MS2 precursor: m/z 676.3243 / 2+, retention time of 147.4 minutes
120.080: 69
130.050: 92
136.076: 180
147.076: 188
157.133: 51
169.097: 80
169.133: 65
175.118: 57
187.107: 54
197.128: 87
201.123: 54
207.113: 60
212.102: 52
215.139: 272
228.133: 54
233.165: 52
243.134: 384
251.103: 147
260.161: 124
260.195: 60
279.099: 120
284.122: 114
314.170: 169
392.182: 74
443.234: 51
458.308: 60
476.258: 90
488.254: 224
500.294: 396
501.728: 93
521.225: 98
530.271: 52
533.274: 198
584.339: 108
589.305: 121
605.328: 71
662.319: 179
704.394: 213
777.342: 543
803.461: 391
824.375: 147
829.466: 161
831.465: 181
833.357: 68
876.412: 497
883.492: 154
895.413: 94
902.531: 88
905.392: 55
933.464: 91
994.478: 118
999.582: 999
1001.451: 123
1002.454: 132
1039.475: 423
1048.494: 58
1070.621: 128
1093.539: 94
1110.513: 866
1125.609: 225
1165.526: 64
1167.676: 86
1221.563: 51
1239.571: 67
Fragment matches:
147.076 → y_1 +Q
260.161 → y_2 +L
488.254 → y_4 +PM
589.305 → y_5 +T
279.099 → b_2 +DY
392.182 → b_3 +I
521.225 → b_4 +E
130.050 → y_1-17
243.134 → y_2-17
251.103 → a_2
136.076 → imm(Y)
Best match: DYIELETPMLQ
Confidence: 99%
Mods: none; Formula: C60H94N12O21S; Calculated monoisotopic mass: 1350.6377 Da; Backbone bonds with an ion: 7 of 10; Termini: one end was not made by the enzyme

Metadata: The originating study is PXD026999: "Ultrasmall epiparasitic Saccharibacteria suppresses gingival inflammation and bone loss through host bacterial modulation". The sample derives from Schaalia odontolytica. Cells grown 24 h in BHI; SDS boiling, freeze-thaw and washes to purify cell walls; mutanolysin release of cell wall proteins; FASP trypsin digestion; C18 cleanup; nanoLC-MS/MS on Orbitrap Fusion. Conditions of this sample: material: cell wall; medium: brain heart infusion (BHI) broth; time: 24 h growth; extract: mutanolysin-released cell wall proteins. Proteins were cut into peptides with trypsin. These spectra were measured on Orbitrap Fusion.